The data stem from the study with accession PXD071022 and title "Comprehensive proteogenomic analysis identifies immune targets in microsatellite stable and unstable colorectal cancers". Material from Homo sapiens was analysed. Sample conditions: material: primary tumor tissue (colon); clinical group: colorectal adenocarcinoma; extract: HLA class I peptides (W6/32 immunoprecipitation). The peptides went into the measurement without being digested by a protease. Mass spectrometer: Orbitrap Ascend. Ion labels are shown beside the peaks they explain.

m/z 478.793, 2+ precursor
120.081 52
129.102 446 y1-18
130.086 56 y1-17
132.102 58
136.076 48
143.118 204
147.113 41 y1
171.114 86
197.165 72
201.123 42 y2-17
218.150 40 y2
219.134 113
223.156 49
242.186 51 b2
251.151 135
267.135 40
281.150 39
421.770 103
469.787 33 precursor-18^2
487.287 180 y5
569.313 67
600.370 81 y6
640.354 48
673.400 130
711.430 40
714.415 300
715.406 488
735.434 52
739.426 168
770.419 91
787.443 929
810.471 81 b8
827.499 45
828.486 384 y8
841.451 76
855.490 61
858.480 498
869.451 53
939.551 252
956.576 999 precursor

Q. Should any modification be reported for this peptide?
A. No, there is none to report.

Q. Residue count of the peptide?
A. Length: 9 residues.

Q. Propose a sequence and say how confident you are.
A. KLDIPTAAK
Certainty: near certain